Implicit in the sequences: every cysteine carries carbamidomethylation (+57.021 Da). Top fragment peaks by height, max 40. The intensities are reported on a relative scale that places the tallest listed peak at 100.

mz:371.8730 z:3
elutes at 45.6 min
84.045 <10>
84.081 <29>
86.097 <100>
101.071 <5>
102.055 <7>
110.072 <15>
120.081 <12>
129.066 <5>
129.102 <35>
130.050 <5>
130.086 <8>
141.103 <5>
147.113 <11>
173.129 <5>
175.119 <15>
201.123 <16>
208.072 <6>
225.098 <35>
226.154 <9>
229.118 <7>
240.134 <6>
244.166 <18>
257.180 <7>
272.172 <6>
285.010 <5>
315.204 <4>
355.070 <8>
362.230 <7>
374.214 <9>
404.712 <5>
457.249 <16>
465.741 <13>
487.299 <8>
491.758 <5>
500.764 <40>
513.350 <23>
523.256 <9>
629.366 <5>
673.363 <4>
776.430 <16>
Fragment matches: y1 = 147.113; y2 = 244.166; y5 = 629.366; y6 = 776.430; y7(2+) = 457.249; y8(2+) = 500.764; b2 = 201.123; y1-18 = 129.102; y1-17 = 130.086; y2-18 = 226.154; y8-18(2+) = 491.758; a2 = 173.129; internal-SH = 225.098; immonium E-18 = 84.045; immonium K-17 = 84.081; immonium L/I = 86.097; immonium Q = 101.071; immonium E = 102.055; immonium H = 110.072; immonium F = 120.081
Suggested sequence: ISHFQEKPK, 99%
Modifications: none; Molecular formula: C51H80N14O14; Error: -0.6 ppm; Bonds covered: 6 of 8; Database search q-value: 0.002

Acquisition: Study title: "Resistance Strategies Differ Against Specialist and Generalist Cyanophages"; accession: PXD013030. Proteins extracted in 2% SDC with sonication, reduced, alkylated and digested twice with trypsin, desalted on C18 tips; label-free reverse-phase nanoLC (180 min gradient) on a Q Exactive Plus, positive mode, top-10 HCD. Conditions of this sample: organism: Synechococcus; treatment: cyanophage infection. Cleavage enzyme: trypsin. Fragmented by HCD.